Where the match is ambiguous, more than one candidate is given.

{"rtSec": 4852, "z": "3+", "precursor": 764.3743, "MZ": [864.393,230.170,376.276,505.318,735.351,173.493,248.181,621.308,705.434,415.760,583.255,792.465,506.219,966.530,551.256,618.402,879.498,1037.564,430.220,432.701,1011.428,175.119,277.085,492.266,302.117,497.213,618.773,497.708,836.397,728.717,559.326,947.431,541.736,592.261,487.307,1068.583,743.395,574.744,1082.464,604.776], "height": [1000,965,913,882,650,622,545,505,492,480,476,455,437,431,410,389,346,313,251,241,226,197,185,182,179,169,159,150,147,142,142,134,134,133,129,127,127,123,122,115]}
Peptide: [+229.1629]-DFENEM[+15.9949]ATAASSSSLEK[+229.1629] (0.99)
Monoisotopic mass: 2290.1041 Da | Explained intensity: 61% | Bonds covered: 14 of 16 | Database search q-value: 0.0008 | Neutral mass: 2290.101 Da | Peptide ends: one end was not made by the enzyme
Assigned peaks: 864.393 = b5, 230.170 = whole tag, 376.276 = y1, 505.318 = y2, 735.351 = b4, 621.308 = b3, 705.434 = y4, 792.465 = y5, 966.530 = y7, 618.402 = y3, 879.498 = y6, 1037.564 = y8, 1011.428 = b6, 277.085 = internal EM[+15.9949], 492.266 = b2, 836.397 = a5, 947.431 = b6-CH4SO, 487.307 = y2-H2O, 1082.464 = b7

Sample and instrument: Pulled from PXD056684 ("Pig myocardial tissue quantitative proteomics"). organism=Sus scrofa domesticus. Myocardial proteins were digested with trypsin on 30K filters and labelled with TMT10plex. Peptides were separated on a 50 cm C18 nano-column with a 300 min gradient and analysed on an Orbitrap Fusion by DDA with HCD fragmentation. Sample details: strain: Large White; material: myocardial tissue. Proteolytic enzyme: trypsin. Acquisition: HCD on Orbitrap Fusion.